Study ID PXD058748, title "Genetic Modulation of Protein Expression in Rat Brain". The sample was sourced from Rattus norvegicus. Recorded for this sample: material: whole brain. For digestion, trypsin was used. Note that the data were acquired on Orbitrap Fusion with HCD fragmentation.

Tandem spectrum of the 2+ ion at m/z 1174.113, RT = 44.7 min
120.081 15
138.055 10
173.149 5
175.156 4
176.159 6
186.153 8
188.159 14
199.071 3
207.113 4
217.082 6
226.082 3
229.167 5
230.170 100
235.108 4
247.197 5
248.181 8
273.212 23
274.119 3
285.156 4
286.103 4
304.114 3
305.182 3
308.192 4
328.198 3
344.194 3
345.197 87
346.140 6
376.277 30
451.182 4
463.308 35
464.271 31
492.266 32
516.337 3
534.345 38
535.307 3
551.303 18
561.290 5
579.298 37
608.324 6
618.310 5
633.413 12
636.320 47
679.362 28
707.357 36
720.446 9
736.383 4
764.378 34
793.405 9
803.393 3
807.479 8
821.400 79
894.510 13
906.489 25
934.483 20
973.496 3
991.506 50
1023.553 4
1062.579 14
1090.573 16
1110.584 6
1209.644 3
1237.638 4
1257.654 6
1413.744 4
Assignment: [TMT6plex]-DFSGAGGIGVFSESSSVASK[TMT6plex], confident, 99%
Calculated monoisotopic mass: 2346.2109 Da
Matched intensity: 89%
Measured neutral mass: 2346.211 Da
Order not shown by the fragments: none
Matched peaks: imm. F (120.08) | internal-SE-H2O (199.07) | internal-FS-CO (207.11) | internal-SE (217.08) | intact tag (230.17) | internal-FS (235.11) | internal-GGIG (285.16) | internal-SES-H2O (286.10) | internal-SES (304.11) | b1 (345.20) | y1 (376.28) | internal-FSES (451.18) | y2 (463.31) | a2 (464.27) | b2 (492.27) | y3-H2O (516.34) | y3 (534.35) | a3 (551.30) | b3-H2O (561.29) | b3 (579.30) | a4 (608.32) | b4-H2O (618.31) | y4 (633.41) | b4 (636.32) | a5 (679.36) | b5 (707.36) | y5 (720.45) | a6 (736.38) | b6 (764.38) | a7 (793.41) | b7-H2O (803.39) | y6 (807.48) | b7 (821.40) | y7 (894.51) | a8 (906.49) | b8 (934.48) | b9-H2O (973.50) | b9 (991.51) | y8 (1023.55) | a10 (1062.58) | b10 (1090.57) | y9 (1110.58) | a11 (1209.64) | b11 (1237.64) | y10 (1257.65) | y12 (1413.74)